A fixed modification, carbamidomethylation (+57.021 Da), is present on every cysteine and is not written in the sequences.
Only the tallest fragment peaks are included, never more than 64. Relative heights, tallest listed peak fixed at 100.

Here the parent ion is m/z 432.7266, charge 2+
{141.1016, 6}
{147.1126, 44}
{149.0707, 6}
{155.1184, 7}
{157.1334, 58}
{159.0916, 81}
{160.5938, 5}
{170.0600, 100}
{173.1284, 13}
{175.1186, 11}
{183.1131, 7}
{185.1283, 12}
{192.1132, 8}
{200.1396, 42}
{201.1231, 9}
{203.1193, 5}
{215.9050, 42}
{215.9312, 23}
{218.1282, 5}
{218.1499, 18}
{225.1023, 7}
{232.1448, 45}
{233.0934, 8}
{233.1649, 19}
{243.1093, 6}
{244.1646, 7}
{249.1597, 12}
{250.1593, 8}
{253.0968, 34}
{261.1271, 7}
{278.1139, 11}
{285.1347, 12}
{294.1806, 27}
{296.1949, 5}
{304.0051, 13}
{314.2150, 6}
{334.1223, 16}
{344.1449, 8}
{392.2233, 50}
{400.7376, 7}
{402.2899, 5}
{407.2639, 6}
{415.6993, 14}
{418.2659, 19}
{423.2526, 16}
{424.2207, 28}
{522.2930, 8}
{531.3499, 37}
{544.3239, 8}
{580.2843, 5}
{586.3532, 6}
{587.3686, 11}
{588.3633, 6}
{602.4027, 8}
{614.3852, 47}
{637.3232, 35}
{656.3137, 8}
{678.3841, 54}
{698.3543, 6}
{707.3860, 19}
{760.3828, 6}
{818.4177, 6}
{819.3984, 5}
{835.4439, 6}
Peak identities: 147.1126 y1 | 200.1396 a2 | 637.3232 y5 | 294.1806 y2 | 522.2930 y4 | 407.2639 y3
Sequences that fit:
#1 NIDDIFK, probability 0.98
PTMs: none | Monoisotopic mass: 863.4389 Da | Mass error: -0.3 ppm | Bonds covered: 5 of 6 | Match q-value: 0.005

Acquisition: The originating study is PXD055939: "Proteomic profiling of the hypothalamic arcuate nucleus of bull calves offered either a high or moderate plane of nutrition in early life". The sample under study is from Bos taurus. Conditions of this sample: material: hypothalamic arcuate nucleus. Proteolytic enzyme: trypsin. Spectra were acquired by HCD fragmentation; the instrument was Q Exactive HF.